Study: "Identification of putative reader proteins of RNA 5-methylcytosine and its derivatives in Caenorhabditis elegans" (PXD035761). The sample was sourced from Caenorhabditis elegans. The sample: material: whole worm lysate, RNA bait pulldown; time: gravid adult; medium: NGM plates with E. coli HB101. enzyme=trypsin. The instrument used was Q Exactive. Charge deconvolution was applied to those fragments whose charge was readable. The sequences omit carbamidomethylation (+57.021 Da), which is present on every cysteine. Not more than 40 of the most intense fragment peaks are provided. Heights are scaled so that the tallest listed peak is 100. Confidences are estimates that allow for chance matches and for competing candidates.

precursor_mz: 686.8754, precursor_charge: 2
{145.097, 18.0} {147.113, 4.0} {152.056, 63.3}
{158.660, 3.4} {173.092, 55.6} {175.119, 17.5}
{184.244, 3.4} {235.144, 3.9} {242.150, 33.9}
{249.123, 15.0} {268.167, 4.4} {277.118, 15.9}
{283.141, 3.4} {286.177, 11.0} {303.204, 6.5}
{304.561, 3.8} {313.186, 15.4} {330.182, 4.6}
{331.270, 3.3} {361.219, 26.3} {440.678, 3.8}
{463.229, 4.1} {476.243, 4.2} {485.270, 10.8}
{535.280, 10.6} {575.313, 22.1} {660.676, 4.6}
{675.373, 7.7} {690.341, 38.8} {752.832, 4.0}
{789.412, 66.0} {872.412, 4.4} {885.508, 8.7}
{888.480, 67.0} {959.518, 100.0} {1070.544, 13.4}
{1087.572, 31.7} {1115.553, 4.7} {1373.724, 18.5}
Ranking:
- TALQAVVDVDSVR (0.99)
Elemental formula: C58H101N17O21
Theoretical neutral mass: 1371.7358 Da
Error: +0.3 ppm
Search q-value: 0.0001
Identified fragments: 145.097 a2+; 173.092 b2+; 175.119 y1+; 242.150 int. LQ; 268.167 b3-H2O+; 286.177 b3+; 313.186 int. ALQ; 361.219 y3+; 476.243 y4+; 485.270 b5+; 535.280 y10-H2O++; 575.313 y5+; 690.341 y6+; 789.412 y7+; 888.480 y8+; 959.518 y9+; 1070.544 y10-NH3+; 1087.572 y10+